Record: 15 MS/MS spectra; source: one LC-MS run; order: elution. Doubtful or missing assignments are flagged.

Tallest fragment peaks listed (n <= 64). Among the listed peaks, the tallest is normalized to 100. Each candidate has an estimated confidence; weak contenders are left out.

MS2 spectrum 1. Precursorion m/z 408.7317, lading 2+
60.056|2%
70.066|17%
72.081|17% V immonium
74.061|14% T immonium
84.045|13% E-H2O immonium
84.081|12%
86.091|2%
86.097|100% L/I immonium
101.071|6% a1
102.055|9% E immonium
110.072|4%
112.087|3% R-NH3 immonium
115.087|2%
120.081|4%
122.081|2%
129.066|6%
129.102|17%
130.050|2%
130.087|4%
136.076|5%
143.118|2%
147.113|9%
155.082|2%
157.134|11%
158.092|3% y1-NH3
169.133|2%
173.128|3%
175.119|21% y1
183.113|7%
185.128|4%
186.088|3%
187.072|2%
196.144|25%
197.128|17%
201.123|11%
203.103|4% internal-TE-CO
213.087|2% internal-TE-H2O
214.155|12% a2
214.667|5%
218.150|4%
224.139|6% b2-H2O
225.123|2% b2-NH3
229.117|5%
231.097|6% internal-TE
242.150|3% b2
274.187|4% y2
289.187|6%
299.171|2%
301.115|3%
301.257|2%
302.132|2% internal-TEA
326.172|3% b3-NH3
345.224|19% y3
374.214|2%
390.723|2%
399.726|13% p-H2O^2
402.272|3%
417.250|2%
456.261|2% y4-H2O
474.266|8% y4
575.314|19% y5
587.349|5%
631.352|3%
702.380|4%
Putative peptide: QLTEAVR (confidence 0.60); else QITEAVR (confidence 0.30)

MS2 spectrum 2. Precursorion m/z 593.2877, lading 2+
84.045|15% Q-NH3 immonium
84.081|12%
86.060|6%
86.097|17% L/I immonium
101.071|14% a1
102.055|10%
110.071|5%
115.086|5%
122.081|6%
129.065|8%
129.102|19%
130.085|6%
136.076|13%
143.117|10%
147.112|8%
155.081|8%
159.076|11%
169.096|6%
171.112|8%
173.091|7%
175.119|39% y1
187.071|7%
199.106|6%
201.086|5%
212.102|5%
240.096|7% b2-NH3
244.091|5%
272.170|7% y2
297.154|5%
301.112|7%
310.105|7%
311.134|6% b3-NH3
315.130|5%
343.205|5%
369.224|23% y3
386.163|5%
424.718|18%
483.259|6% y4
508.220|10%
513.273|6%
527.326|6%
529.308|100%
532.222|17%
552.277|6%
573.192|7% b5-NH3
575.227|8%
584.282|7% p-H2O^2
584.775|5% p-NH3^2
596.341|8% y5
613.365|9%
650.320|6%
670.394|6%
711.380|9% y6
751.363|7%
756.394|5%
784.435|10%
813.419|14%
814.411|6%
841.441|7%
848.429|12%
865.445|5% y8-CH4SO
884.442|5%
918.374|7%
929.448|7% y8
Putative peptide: QQAM(+15.99)DLNPPR (confidence 0.98)

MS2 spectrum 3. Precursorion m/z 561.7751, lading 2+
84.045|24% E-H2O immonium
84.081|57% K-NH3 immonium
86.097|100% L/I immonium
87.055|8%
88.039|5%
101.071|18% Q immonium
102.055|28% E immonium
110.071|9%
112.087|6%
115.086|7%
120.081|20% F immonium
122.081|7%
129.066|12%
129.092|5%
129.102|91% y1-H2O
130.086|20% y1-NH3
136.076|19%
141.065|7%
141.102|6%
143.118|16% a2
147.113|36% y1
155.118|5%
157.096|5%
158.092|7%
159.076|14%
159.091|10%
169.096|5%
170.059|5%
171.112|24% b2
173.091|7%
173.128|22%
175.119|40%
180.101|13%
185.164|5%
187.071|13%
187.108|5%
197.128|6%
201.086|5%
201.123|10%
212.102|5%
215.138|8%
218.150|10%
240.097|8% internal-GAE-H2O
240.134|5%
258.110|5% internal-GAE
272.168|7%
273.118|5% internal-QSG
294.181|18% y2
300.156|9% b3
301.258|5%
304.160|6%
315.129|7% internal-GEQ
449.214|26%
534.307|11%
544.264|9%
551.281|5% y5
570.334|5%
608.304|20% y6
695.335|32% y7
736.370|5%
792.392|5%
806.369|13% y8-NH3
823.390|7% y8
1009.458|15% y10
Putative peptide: LGEQSGGAEFK (confidence 0.99)

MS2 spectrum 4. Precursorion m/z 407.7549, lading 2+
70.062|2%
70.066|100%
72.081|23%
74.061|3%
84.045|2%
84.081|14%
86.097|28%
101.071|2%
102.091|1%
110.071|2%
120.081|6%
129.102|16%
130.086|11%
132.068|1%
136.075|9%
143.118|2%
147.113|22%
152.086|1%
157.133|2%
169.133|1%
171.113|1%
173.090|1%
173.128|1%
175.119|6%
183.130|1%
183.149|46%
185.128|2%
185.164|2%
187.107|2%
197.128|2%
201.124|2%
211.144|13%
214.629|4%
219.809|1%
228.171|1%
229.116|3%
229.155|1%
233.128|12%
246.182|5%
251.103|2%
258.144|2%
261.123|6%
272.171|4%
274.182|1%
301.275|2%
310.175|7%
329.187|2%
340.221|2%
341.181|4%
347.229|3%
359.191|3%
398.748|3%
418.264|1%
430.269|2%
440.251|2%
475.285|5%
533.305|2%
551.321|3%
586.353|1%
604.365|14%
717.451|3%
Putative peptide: no confident match

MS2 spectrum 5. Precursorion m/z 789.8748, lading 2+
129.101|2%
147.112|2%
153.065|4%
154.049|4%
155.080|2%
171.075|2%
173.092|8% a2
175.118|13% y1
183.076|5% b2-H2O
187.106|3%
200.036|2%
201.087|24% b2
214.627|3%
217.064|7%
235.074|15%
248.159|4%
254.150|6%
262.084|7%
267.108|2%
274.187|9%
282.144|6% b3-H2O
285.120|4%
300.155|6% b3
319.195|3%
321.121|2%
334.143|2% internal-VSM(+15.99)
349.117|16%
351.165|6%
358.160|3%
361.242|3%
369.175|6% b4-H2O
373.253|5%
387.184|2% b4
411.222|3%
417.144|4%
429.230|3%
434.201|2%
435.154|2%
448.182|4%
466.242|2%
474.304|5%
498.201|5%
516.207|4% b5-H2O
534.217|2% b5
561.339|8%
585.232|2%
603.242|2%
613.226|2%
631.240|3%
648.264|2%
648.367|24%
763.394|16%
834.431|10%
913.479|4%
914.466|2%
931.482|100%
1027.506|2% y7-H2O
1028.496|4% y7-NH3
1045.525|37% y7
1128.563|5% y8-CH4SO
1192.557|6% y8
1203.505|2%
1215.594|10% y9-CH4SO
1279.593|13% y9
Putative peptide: AEVSM(+15.99)ERDWRQR (confidence 0.50)

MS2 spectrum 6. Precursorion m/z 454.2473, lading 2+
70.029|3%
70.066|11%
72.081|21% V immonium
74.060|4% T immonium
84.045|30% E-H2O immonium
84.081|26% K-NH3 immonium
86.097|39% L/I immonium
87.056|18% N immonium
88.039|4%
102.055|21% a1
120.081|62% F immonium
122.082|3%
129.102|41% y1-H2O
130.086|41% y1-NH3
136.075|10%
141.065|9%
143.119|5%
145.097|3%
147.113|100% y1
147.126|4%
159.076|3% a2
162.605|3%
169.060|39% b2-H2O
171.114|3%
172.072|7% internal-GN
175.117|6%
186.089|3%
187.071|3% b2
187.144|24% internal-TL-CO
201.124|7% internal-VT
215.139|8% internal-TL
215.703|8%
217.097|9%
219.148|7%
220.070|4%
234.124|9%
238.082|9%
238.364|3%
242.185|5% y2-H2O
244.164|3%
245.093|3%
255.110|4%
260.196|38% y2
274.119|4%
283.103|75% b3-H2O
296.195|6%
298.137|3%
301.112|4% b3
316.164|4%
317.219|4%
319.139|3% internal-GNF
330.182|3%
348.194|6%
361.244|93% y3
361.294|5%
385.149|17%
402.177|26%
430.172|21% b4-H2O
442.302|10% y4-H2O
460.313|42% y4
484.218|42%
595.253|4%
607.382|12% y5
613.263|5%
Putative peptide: EGNFVTLK (confidence 0.95)

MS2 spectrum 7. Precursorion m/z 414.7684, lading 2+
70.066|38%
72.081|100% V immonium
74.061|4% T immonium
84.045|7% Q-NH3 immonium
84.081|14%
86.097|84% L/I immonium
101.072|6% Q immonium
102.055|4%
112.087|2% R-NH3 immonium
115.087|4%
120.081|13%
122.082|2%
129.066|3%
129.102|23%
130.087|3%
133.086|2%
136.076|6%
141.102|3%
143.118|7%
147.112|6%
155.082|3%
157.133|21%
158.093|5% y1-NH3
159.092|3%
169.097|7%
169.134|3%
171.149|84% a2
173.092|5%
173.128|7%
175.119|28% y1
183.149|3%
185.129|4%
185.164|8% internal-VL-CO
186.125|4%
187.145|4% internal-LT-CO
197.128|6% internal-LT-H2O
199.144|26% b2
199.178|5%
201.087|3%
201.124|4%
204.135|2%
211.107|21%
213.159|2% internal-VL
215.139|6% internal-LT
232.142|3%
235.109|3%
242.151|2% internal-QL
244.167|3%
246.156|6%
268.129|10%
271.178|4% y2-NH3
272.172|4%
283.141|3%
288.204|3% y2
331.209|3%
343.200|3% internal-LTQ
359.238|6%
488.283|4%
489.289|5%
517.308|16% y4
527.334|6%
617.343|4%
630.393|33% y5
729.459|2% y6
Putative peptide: VVLTQLR (confidence 0.75)

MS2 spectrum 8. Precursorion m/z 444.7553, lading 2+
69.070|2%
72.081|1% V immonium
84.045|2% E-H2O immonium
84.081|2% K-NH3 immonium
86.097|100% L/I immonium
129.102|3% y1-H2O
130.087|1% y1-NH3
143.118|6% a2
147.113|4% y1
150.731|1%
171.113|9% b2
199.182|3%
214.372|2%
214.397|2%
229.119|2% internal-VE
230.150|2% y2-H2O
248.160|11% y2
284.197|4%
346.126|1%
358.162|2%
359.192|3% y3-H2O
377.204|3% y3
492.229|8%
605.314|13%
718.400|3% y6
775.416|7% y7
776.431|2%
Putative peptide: LGVELETK (confidence 0.85)

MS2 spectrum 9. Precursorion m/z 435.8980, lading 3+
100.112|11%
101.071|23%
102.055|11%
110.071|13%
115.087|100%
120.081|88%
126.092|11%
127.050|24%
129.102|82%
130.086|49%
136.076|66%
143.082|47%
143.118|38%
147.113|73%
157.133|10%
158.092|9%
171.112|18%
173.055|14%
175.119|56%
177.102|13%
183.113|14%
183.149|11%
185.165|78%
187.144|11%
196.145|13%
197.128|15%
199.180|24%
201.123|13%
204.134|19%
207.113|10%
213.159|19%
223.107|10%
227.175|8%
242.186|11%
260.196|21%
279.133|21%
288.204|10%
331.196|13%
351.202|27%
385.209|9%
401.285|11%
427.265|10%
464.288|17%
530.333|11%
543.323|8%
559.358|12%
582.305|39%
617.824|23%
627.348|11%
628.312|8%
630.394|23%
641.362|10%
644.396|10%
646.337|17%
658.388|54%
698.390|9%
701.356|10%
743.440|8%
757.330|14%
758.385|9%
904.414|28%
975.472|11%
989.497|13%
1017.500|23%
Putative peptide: no peptide assigned

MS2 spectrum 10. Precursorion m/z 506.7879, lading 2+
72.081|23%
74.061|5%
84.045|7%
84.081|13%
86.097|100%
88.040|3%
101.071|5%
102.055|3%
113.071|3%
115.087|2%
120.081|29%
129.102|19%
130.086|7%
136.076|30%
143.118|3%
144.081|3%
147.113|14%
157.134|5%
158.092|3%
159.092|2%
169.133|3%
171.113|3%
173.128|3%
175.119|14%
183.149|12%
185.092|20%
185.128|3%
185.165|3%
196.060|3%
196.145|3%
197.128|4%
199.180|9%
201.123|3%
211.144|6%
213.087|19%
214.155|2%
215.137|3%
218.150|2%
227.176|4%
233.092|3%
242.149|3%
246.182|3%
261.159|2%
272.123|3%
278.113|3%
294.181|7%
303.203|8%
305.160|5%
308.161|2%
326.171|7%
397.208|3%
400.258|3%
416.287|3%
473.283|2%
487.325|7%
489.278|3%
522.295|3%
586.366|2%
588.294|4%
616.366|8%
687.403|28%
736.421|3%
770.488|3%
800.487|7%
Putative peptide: unidentified

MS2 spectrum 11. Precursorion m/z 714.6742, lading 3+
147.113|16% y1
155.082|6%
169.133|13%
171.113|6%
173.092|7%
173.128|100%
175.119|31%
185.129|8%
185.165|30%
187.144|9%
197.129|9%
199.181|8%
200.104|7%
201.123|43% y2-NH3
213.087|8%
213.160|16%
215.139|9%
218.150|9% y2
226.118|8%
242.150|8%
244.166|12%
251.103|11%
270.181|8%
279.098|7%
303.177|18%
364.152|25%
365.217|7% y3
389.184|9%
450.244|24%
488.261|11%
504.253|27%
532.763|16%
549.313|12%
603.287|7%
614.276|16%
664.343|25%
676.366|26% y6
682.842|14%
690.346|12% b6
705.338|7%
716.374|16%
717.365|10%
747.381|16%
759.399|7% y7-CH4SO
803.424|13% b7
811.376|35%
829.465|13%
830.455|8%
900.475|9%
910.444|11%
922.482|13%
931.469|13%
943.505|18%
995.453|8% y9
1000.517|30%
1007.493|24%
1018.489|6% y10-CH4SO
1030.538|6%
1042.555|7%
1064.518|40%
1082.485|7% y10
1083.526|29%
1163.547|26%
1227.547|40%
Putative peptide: FGDKLELQESGDM(+15.99)PDVFAK (confidence 0.90)

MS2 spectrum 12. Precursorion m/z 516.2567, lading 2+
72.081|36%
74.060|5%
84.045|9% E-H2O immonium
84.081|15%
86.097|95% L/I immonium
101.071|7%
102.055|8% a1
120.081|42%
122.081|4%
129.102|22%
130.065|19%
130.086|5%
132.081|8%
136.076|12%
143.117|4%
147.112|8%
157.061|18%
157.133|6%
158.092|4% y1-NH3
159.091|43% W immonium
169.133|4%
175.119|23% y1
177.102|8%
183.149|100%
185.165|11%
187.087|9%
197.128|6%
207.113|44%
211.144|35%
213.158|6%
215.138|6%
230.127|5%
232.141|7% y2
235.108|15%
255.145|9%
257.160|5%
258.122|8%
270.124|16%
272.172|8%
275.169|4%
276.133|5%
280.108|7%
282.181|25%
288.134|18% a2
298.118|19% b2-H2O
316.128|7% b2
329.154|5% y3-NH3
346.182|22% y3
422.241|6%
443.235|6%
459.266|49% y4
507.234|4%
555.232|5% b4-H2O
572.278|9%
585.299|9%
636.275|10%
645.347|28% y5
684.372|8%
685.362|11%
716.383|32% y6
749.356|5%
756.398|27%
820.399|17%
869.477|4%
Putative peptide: EWAWINGR (confidence 0.95)

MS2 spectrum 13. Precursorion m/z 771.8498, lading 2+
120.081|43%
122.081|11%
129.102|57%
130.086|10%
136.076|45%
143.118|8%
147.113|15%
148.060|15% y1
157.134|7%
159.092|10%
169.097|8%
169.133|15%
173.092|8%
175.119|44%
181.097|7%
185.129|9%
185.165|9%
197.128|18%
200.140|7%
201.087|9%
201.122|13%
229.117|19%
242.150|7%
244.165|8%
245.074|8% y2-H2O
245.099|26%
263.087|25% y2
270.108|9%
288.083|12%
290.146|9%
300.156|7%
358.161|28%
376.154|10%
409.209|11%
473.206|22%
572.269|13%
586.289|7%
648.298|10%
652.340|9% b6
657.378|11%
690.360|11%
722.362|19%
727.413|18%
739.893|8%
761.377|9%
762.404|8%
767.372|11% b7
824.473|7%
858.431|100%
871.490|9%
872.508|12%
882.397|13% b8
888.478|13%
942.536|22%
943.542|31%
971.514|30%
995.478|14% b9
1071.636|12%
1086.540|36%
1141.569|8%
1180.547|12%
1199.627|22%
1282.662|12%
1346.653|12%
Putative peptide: (-17.03)-QQGNKLDDLLGDDE (confidence 0.85)
Looks chimeric with: VPM(+15.99)IDLPLGATEDR, 2+, precursor 771.90. Ions: y1 (175.12); b2 (197.13); y2 (290.15); y6 (648.30); y7 (761.38); y8 (858.43); y9 (971.51); y10 (1086.54); y11 (1199.63); y12 (1346.65)

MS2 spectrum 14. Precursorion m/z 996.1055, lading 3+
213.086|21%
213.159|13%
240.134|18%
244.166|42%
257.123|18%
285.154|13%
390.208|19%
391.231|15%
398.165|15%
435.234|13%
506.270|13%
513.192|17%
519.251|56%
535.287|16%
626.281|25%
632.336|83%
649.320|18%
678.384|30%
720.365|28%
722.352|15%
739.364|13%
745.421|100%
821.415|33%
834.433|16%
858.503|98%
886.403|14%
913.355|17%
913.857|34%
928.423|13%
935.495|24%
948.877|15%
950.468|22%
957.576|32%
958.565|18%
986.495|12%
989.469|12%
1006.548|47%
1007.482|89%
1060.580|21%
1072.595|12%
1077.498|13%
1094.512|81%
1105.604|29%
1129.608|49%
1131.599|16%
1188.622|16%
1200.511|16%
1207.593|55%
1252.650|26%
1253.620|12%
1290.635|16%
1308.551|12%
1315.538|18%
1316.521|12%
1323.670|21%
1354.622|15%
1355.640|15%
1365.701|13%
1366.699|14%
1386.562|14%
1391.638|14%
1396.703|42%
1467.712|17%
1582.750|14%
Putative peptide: none found

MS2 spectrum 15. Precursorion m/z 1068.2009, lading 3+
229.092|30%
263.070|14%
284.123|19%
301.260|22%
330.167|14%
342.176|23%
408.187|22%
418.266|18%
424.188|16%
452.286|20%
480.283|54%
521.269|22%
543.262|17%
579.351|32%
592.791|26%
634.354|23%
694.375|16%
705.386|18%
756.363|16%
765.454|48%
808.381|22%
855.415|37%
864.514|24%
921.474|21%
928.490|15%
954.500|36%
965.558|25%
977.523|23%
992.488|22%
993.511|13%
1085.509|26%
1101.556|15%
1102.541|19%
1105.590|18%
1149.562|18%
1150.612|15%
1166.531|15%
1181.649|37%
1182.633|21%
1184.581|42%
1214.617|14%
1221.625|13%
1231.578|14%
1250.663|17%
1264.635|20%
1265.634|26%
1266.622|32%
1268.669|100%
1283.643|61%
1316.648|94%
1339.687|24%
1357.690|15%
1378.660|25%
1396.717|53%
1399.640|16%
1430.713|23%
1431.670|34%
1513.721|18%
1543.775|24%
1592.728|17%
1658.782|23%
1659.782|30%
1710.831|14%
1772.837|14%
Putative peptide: no peptide assigned

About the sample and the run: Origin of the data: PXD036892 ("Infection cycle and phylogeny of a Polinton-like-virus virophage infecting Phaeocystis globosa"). The study isolates and characterises a virophage (PgVV-14T) that co-infects the alga Phaeocystis globosa together with the giant virus PgV-14T. Proteomics was done on purified viral particles, a virophage-only lysate, and infected versus control cells at early, middle and late infection (4, 6 and 8 h). Sample conditions: method: Q Exactive HF. The proteins underwent trypsin digestion. Fragmentation: HCD.